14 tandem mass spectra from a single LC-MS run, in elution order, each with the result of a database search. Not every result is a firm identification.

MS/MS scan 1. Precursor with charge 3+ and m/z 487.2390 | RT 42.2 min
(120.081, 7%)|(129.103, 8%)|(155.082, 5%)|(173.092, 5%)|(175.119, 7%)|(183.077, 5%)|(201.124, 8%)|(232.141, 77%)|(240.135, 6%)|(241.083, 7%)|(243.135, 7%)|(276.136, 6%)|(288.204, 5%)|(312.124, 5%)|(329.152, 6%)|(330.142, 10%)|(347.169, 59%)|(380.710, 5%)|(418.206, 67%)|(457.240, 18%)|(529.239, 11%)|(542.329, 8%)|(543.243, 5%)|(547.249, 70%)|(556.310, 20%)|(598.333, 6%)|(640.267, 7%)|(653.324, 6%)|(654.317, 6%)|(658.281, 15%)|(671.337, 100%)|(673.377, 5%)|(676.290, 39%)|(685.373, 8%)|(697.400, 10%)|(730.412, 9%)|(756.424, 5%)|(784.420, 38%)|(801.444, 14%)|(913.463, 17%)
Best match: KQAEVDLEEAN(deam)GR
Probability correct: 99%
Calculated monoisotopic mass: 1458.6951 Da; Precursor mass error: +0.1 ppm; Share of listed intensity explained: 81%; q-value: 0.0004; Protein's organism: Caenorhabditis elegans; Order not fixed by the main ion series: K1-E4
Peak assignments: 175.119: y1, 232.141: y2, 347.169: y3, 418.206: y4, 547.249: y5, 676.290: y6, 457.240: b4, 556.310: b5, 671.337: b6, 784.420: b7, 913.463: b8, 330.142: y3-NH3, 529.239: y5-H2O, 658.281: y6-H2O, 240.135: b2-NH3, 120.081: b2-H2O++, 653.324: b6-H2O, 654.317: b6-NH3, 756.424: a7, 243.135: int(LE)

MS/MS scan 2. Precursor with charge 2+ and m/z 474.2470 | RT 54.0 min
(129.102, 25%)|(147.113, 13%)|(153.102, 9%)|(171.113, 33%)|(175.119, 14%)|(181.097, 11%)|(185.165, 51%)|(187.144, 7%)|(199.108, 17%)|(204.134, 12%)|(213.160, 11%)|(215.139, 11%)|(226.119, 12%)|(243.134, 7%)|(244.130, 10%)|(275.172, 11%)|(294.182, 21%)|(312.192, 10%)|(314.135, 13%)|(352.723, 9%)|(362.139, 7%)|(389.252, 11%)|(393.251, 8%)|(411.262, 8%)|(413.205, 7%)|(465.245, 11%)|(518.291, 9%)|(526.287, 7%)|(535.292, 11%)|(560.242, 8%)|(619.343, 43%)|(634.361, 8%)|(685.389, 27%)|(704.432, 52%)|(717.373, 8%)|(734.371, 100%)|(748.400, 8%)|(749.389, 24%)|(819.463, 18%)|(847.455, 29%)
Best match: (+26)-ATDVM(ox)LAGK
Probability correct: 85%
Calculated monoisotopic mass: 946.4794 Da; Precursor mass error: +0.1 ppm; Share of listed intensity explained: 33%; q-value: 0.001; Protein's organism: Caenorhabditis elegans; Order not fixed by the main ion series: A1-T2
Peak assignments: 147.113: y1, 204.134: y2, 275.172: y3, 535.292: y5, 634.361: y6, 749.389: y7, 199.108: b2, 314.135: b3, 413.205: b4, 560.242: b5, 129.102: y1-H2O, 685.389: y7-CH4SO, 181.097: b2-H2O, 171.113: a2, 465.245: precursor-H2O++, 362.139: int(DVM(ox))

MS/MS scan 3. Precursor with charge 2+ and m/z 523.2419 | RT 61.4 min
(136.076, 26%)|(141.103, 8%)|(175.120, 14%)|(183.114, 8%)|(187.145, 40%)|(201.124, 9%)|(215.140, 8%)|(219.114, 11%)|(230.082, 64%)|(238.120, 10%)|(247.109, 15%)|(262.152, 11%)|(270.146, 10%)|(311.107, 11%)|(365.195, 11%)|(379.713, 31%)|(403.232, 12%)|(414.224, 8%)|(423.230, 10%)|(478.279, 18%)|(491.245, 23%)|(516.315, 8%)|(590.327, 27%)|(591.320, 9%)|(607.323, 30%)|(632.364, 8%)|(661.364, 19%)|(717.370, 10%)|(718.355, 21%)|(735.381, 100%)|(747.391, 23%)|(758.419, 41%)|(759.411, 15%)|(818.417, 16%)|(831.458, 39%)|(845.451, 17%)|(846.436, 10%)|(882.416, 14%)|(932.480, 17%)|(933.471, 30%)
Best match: YM(ox)QEIW(kyn)R
Probability correct: 90%
Calculated monoisotopic mass: 1044.4699 Da; Precursor mass error: -0.6 ppm; Share of listed intensity explained: 38%; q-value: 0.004; Protein's organism: Caenorhabditis elegans; Order not fixed by the main ion series: none
Peak assignments: 175.120: y1, 365.195: y2, 478.279: y3, 607.323: y4, 735.381: y5, 882.416: y6, 311.107: b2, 717.370: y5-H2O, 718.355: y5-NH3, 818.417: y6-CH4SO, 247.109: b2-CH4SO, 491.245: precursor-CH4SO++, 136.076: Imm-Y

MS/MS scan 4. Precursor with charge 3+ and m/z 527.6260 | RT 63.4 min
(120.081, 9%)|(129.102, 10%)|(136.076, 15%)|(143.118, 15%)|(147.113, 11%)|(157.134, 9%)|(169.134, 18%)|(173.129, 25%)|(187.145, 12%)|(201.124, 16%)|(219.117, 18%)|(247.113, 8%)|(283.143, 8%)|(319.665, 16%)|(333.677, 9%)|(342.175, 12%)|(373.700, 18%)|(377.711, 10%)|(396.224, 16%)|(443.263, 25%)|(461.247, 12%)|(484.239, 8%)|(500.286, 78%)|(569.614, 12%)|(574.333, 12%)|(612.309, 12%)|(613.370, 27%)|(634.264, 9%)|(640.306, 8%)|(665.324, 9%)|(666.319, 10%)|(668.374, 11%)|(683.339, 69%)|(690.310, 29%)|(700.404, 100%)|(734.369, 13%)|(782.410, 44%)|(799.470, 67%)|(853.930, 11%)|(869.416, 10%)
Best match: (+26)-AKEEQAVVSLGPQAK
Probability correct: 80%
Peak assignments: 147.113: y1, 443.263: y4, 500.286: y5, 613.370: y6, 700.404: y7, 799.470: y8, 484.239: b4, 612.309: b5, 683.339: b6, 342.175: b6++, 782.410: b7, 129.102: y1-H2O, 201.124: y2-NH3, 665.324: b6-H2O, 666.319: b6-NH3, 283.143: int(GPQ), 396.224: int(LGPQ)

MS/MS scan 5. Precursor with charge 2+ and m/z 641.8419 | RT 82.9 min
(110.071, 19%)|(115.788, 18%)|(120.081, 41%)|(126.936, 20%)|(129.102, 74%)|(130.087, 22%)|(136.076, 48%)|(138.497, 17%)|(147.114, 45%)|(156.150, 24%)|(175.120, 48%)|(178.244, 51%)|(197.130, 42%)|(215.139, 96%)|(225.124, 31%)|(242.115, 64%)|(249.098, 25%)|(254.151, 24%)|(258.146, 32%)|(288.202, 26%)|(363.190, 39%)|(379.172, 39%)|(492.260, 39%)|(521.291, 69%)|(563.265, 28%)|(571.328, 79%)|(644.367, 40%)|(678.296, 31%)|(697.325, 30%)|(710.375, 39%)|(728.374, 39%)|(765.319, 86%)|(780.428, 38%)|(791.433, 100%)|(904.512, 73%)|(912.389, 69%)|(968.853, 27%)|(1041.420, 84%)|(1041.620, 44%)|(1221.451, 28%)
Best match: (+26)-SQHLFAPISEK
Probability correct: 85%
Calculated monoisotopic mass: 1281.6717 Da; Precursor mass error: -1.9 ppm; Share of listed intensity explained: 41%; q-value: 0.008; Protein's organism: Caenorhabditis elegans; Order not fixed by the main ion series: S1-Q2, P7-I8, S9-E10
Peak assignments: 147.114: y1, 363.190: y3, 644.367: y6, 791.433: y7, 904.512: y8, 521.291: y9++, 242.115: b2, 379.172: b3, 492.260: b4, 710.375: b6, 129.102: y1-H2O, 130.087: y1-NH3, 258.146: y2-H2O, 110.071: Imm-H, 120.081: Imm-F

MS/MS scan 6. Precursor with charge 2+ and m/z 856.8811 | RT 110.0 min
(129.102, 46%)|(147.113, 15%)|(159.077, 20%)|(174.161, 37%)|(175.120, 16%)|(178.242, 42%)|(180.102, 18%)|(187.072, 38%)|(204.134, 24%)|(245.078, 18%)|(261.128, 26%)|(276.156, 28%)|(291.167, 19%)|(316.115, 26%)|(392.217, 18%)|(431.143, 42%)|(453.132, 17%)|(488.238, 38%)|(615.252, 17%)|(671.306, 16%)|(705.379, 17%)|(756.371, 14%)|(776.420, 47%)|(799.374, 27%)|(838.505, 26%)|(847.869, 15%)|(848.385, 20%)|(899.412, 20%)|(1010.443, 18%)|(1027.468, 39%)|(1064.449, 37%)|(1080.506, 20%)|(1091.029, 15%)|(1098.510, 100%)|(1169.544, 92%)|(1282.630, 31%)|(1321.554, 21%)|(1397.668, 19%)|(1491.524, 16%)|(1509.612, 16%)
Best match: DAEDLAAQLDQETSGK with a sodium ion in place of a proton (+21.982 Da); the site is not settled
Probability correct: 90%
Protein's organism: Caenorhabditis elegans
Peak assignments: 147.113: y1, 204.134: y2, 291.167: y3, 392.217: y4, 671.306: y6, 899.412: y8, 1027.468: y9, 1098.510: y10, 1169.544: y11, 1282.630: y12, 1397.668: y13, 799.374: y15++, 187.072: b2, 316.115: b3, 431.143: b4, 1321.554: b12, 129.102: y1-H2O, 1010.443: y9-NH3, 1080.506: y10-H2O, 159.077: a2, 245.078: int(ED)

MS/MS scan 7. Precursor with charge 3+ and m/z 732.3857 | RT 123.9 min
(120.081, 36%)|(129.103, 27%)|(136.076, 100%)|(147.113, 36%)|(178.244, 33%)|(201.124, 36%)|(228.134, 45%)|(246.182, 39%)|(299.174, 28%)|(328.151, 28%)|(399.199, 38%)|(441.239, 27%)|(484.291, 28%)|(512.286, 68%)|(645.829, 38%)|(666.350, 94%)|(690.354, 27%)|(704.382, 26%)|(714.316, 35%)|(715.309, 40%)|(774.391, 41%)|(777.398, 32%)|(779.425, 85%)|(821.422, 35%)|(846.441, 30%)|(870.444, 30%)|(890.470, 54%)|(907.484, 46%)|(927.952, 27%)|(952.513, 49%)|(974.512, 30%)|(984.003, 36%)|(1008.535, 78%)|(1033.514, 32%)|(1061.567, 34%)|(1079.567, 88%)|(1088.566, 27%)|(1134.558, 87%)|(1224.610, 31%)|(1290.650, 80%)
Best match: IGQNVPETLYATQLYQEVK isolated at M+1
Probability correct: 99%
Calculated monoisotopic mass: 2193.1317 Da; Share of listed intensity explained: 55%; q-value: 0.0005; Protein's organism: Caenorhabditis elegans; Order not fixed by the main ion series: I1-Q3, N4-V5, P6-L9, Y15-E17
Peak assignments: 147.113: y1, 246.182: y2, 666.350: y5, 779.425: y6, 907.484: y7, 1008.535: y8, 1079.567: y9, 299.174: b3, 512.286: b5, 952.513: b9, 129.103: y1-H2O, 890.470: y7-NH3, 1061.567: y9-H2O, 1224.610: y10-H2O, 821.422: b8-H2O, 484.291: a5, 328.151: int(PET), 399.199: int(GQNV), 136.076: Imm-Y

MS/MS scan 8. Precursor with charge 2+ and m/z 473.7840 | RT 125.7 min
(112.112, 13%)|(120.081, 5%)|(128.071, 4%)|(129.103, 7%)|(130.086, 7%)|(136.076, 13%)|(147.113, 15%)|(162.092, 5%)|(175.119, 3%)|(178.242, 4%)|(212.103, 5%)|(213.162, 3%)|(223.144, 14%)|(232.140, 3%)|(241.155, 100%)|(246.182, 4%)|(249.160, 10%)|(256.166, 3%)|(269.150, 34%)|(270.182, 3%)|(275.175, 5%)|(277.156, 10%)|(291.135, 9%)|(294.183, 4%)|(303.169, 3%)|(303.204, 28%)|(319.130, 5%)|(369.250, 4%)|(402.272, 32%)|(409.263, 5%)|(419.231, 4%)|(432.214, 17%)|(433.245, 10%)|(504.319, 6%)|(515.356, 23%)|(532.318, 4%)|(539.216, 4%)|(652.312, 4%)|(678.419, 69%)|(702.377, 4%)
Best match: (+26)-ELYIVGVK
Probability correct: 90%
Calculated monoisotopic mass: 945.5535 Da; Precursor mass error: -0.1 ppm; Share of listed intensity explained: 79%; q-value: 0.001; Protein's organism: Caenorhabditis elegans; Order not fixed by the main ion series: E1-L2
Peak assignments: 147.113: y1, 246.182: y2, 303.204: y3, 402.272: y4, 515.356: y5, 678.419: y6, 269.150: b2, 432.214: b3, 129.103: y1-H2O, 130.086: y1-NH3, 128.071: a1, 241.155: a2, 213.162: int(IV), 249.160: int(LY-CO), 256.166: int(VGV), 270.182: int(IVG), 277.156: int(LY), 369.250: int(IVGV), 433.245: int(YIVG), 136.076: Imm-Y

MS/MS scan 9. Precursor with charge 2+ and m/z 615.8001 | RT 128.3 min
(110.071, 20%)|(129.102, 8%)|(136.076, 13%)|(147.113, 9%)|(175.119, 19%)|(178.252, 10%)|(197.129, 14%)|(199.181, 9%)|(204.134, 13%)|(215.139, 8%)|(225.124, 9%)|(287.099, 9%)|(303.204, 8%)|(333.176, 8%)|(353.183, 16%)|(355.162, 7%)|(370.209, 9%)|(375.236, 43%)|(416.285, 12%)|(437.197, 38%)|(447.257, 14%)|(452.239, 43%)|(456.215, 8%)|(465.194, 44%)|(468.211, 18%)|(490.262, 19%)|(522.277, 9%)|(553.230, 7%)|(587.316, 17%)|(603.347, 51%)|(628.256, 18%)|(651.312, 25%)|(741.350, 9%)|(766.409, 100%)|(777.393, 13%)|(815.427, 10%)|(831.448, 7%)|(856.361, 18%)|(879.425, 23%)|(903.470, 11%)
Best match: C(pyrocam)LAHYLDLSR
Probability correct: 70%
Peak assignments: 175.119: y1, 375.236: y3, 490.262: y4, 603.347: y5, 766.409: y6, 903.470: y7, 452.239: y7++, 465.194: b4, 628.256: b5, 856.361: b7, 437.197: a4, 110.071: Imm-H, 136.076: Imm-Y

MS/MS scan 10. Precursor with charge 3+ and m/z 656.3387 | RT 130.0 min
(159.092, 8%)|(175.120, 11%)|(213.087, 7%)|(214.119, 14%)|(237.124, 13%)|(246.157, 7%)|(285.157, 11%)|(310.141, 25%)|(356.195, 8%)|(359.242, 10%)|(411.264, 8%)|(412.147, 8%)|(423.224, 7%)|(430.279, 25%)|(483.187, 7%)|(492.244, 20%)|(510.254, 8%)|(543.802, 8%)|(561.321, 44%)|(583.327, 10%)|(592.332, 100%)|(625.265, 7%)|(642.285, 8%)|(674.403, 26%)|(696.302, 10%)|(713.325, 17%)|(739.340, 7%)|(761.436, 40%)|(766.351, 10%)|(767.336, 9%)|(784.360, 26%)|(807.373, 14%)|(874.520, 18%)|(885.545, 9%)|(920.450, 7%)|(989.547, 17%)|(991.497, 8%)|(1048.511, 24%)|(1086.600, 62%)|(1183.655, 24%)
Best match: AAAAANN(deam)GAAPPDLSLMALAR
Probability correct: 70%
Close rivals: AAAAAN(deam)NGAAPPDLSLMALAR, probability 25%
Protein's organism: Caenorhabditis elegans
Peak assignments under the best match: 175.120: y1, 246.157: y2, 359.242: y3, 430.279: y4, 561.321: y5, 674.403: y6, 761.436: y7, 874.520: y8, 989.547: y9, 1086.600: y10, 543.802: y10++, 1183.655: y11, 592.332: y11++, 214.119: b3, 285.157: b4, 356.195: b5, 642.285: b8, 713.325: b9, 784.360: b10, 583.327: y11-H2O++, 625.265: b8-NH3, 696.302: b9-NH3, 766.351: b10-H2O, 767.336: b10-NH3, 213.087: int(PD), 310.141: int(PPD), 423.224: int(PPDL), 510.254: int(PPDLS)

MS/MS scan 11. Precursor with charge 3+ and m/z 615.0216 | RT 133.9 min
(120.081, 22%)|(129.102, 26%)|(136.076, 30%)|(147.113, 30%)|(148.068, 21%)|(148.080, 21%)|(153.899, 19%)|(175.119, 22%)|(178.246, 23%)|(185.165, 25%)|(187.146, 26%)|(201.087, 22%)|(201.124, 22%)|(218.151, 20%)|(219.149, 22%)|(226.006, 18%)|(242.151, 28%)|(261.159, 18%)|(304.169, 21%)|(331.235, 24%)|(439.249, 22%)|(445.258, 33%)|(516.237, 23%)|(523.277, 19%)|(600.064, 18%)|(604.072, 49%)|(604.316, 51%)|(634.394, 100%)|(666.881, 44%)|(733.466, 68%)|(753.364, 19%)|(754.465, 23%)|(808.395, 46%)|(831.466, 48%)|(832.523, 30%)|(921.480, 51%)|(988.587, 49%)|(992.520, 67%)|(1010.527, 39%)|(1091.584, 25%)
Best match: EALSRPDGLAVVGVFLAK isolated at M+1
Probability correct: 90%
Calculated monoisotopic mass: 1841.0411 Da; Share of listed intensity explained: 50%; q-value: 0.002; Protein's organism: Caenorhabditis elegans; Order not fixed by the main ion series: E1-A2, L3-A10, G13-F15
Peak assignments: 147.113: y1, 218.151: y2, 331.235: y3, 634.394: y6, 733.466: y7, 832.523: y8, 201.087: b2, 1010.527: b10, 129.102: y1-H2O, 201.124: y2-NH3, 808.395: b8-H2O, 921.480: b9-H2O, 992.520: b10-H2O, 1091.584: b11-H2O, 242.151: int(GLA), 261.159: int(FL), 120.081: Imm-F

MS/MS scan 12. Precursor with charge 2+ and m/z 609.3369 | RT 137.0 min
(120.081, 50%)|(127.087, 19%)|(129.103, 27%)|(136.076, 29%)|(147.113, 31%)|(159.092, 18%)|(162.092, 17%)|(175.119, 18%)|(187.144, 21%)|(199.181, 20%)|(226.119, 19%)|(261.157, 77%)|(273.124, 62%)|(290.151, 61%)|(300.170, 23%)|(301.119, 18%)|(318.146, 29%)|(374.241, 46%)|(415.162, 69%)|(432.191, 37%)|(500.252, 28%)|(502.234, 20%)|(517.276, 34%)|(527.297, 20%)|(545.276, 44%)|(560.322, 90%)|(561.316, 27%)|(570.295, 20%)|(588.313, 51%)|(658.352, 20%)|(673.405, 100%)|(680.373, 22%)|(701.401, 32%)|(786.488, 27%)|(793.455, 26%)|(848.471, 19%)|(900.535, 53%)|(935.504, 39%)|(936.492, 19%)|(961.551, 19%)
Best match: (+26)-QYNIIWLNK
Probability correct: 90%
Calculated monoisotopic mass: 1216.6604 Da; Precursor mass error: -1.0 ppm; Share of listed intensity explained: 62%; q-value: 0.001; Protein's organism: Caenorhabditis elegans; Order not fixed by the main ion series: Q1-Y2
Peak assignments: 147.113: y1, 261.157: y2, 374.241: y3, 560.322: y4, 673.405: y5, 786.488: y6, 900.535: y7, 318.146: b2, 432.191: b3, 545.276: b4, 658.352: b5, 129.103: y1-H2O, 301.119: b2-NH3, 415.162: b3-NH3, 127.087: a1, 290.151: a2, 517.276: a4, 300.170: int(IW), 527.297: int(NIIW), 136.076: Imm-Y, 159.092: Imm-W

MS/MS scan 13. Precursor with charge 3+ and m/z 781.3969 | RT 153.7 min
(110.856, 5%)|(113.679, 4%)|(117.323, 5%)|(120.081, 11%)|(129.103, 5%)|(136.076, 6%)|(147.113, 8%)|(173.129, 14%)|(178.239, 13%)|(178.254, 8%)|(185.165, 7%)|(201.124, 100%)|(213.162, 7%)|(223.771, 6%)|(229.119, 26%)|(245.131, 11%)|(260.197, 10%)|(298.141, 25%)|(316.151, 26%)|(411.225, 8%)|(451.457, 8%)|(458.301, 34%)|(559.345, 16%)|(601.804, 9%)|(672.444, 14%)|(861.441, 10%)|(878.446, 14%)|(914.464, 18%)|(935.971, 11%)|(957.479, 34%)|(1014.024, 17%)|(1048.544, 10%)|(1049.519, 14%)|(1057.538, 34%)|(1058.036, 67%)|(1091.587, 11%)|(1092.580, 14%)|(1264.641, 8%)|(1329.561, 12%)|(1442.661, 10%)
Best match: DISLSAEQFSVENDLLTPTLK plus a sodium ion in place of a proton (+21.982 Da), site not determined
Probability correct: 40%
Peak assignments: 147.113: y1, 260.197: y2, 458.301: y4, 559.345: y5, 878.446: y15++, 957.479: y17++, 1014.024: y18++, 1057.538: y19++, 229.119: b2, 316.151: b3, 129.103: y1-H2O, 1048.544: y19-H2O++, 298.141: b3-H2O, 411.225: b4-H2O, 201.124: a2, 120.081: Imm-F, 1058.036: y19++ isotope

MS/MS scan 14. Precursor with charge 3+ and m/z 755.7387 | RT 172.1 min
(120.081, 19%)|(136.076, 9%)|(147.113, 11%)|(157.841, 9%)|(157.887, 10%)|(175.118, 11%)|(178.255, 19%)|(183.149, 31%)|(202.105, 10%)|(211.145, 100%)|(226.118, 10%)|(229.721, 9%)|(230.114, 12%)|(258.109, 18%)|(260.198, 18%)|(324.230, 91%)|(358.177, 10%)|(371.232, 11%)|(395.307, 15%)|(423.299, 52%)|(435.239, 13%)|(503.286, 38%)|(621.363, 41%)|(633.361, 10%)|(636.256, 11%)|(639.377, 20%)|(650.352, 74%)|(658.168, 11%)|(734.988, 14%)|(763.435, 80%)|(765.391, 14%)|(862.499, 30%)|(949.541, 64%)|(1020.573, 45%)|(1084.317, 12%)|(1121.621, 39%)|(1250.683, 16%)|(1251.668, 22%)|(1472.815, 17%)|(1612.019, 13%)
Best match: (+26)-LALVSEFTQETASVIFGGEIK
Probability correct: 90%
Calculated monoisotopic mass: 2264.1940 Da; Precursor mass error: +0.1 ppm; Share of listed intensity explained: 77%; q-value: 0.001; Protein's organism: Caenorhabditis elegans; Order not fixed by the main ion series: L1-A2, S5-E6, F7-Q9, G17-E19
Peak assignments: 147.113: y1, 260.198: y2, 503.286: y5, 650.352: y6, 763.435: y7, 862.499: y8, 949.541: y9, 1020.573: y10, 1121.621: y11, 1250.683: y12, 211.145: b2, 324.230: b3, 423.299: b4, 639.377: b6, 371.232: y3-H2O, 621.363: b6-H2O, 183.149: a2, 230.114: int(TQ), 258.109: int(QE), 120.081: Imm-F

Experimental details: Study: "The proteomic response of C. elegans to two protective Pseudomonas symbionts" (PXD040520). Sample source (organism): Caenorhabditis elegans. Experimental condition: material: whole body; genotype: wild type; treatment: Escherichia coli OP50 (control); time: 12 h post L4 (young adult); medium: peptone-free medium plates. Proteolysis was carried out with trypsin. Recorded with HCD fragmentation (instrument: Orbitrap Fusion Lumos).